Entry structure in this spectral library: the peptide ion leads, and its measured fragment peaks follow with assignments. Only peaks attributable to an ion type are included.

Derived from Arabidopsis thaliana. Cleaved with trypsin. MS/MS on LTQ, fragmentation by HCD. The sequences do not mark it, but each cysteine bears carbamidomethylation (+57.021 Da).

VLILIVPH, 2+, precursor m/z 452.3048
[
mz:253.129 int:100 (y2+)
mz:185.164 int:58 (a2+)
mz:213.159 int:49 (b2+)
mz:235.119 int:29 (y2-H2O+)
mz:227.175 int:24 (LI internal)
mz:199.180 int:22 (LI-CO internal)
mz:156.076 int:21 (y1+)
mz:352.197 int:11 (y3+)
mz:340.258 int:10 (LIL internal)
mz:110.071 int:10 (immonium H)
mz:578.368 int:9 (y5+)
mz:326.244 int:9 (b3+)
mz:465.282 int:7 (y4+)
]
Match confidence: near certain

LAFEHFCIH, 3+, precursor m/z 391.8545
[
mz:120.081 int:100 (immonium F)
mz:156.076 int:45 (y1+)
mz:110.071 int:39 (immonium H)
mz:357.162 int:21 (y5++)
mz:191.117 int:18 (AF-CO internal)
mz:157.133 int:18 (a2+)
mz:576.259 int:11 (y4+)
mz:249.098 int:11 (EH-H2O internal)
mz:219.112 int:9 (AF internal)
mz:530.736 int:9 (y8++)
mz:185.128 int:8 (b2+)
mz:485.211 int:8 (AFEH internal)
mz:598.296 int:7 (b5+)
mz:429.190 int:7 (y3+)
mz:412.678 int:6 (y6-H2O++)
mz:713.317 int:6 (y5+)
mz:495.218 int:6 (y7++)
mz:269.160 int:6 (y2+)
mz:267.107 int:6 (EH internal)
mz:414.176 int:6 (FEH internal)
mz:421.683 int:5 (y6++)
]
Match confidence: near certain